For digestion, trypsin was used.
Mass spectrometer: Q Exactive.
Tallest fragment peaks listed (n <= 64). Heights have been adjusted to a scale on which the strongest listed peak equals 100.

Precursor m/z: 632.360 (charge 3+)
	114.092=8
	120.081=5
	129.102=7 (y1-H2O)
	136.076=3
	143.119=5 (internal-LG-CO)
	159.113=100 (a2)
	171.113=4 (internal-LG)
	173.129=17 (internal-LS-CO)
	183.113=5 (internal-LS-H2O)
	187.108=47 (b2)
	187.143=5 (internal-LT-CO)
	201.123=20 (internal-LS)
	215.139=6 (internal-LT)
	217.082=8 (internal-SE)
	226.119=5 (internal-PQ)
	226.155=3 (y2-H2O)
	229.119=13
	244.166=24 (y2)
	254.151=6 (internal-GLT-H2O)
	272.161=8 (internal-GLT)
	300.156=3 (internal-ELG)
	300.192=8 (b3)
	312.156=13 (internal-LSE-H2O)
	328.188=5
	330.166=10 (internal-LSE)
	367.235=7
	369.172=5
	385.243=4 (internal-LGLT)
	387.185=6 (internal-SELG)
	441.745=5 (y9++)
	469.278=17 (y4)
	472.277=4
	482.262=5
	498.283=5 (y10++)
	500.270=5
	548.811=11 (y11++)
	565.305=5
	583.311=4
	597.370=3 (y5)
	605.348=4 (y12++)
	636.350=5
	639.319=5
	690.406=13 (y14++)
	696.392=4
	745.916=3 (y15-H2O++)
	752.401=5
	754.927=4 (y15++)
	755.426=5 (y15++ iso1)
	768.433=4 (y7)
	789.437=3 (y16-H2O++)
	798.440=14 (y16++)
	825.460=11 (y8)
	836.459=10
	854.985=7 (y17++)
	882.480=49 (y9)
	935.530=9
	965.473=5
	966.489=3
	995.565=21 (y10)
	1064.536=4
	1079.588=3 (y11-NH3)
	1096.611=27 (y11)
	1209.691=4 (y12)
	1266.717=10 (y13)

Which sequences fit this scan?
SVLSELGLTLGGGNKPQPK
How sure: near certain
Not ruled out: none

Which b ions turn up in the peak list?
b2 and b3.

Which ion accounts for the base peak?
m/z 159.113 is due to a2, that is, the first 2 residues (SV), charge 1+, minus CO.

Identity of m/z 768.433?
That peak, m/z 768.433, is y7: the last 7 residues (GNKPQPK), charge 1+.

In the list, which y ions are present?
y2, y4, y5, y7, y8, y9, y10, y11, y12, y13, y14, y15, y16 and y17.